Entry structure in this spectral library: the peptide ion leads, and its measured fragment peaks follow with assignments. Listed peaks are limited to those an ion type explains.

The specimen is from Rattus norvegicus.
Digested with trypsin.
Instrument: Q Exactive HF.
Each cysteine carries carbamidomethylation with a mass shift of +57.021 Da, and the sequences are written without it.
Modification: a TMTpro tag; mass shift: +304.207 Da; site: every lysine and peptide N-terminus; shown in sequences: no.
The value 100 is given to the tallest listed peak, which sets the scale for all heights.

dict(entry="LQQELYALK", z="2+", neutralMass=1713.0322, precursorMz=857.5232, Mz=np.array([136.076, 305.215, 390.304, 418.299, 451.320, 546.359, 564.404, 635.441, 674.417, 775.466, 798.505, 803.458, 911.589, 916.543, 1040.630, 1051.614, 1079.608, 1150.645, 1168.693, 1296.753, 1714.043]), rel=np.array([22, 25, 9, 28, 44, 17, 20, 22, 12, 5, 20, 33, 13, 29, 8, 5, 31, 31, 6, 9, 100]), ion=["imm(Y)", "cleaved tag", "a1", "b1", "y1", "b2", "y2", "y3", "b3", "a4", "y4", "b4", "y5", "b5", "y6", "a6", "b6", "b7", "y7", "y8", "precursor"])
Assignment confidence: 99%